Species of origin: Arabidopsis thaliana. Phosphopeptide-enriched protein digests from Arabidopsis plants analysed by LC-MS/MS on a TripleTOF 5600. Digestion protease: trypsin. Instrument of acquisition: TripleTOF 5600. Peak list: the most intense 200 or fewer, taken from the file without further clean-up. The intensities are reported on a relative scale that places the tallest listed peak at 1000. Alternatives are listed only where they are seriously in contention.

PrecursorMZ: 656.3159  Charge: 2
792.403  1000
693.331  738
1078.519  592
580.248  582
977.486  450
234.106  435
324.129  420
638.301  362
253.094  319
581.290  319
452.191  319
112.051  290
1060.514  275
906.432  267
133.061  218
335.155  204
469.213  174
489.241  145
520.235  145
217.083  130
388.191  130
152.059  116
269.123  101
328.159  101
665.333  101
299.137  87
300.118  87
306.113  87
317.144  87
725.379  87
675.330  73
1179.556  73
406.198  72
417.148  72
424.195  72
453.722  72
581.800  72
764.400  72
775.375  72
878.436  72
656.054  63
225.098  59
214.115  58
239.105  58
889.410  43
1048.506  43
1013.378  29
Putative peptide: DHAQQIVNATTN [firm]
Chemical formula: C53H86N18O21
Calculated monoisotopic mass: 1310.6215 Da
Mass error: -3.2 ppm
Intensity explained: 81%
Bonds covered: 10 of 11
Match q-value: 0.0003
Measured neutral mass: 1310.617 Da
Cleavage: one end was not made by the enzyme
Identified fragments:
- b7, 792.403
- b6, 693.331
- b10, 1078.519
- b5, 580.248
- b9, 977.486
- y2, 234.106
- b3, 324.129
- b2, 253.094
- b11-H2O^2+, 581.290
- b4, 452.191
- b10-H2O, 1060.514
- b8, 906.432
- y1, 133.061
- y3, 335.155
- b9^2+, 489.241
- y5, 520.235
- y2-NH3, 217.083
- b7-NH3^2+, 388.191
- AQQ internal, 328.159
- a6, 665.333
- b3-H2O, 306.113
- y3-H2O, 317.144
- b6-H2O, 675.330
- b11, 1179.556
- y4, 406.198
- a4, 424.195
- b8^2+, 453.722
- a7, 764.400
- b7-NH3, 775.375
- a2, 225.098
- b8-NH3, 889.410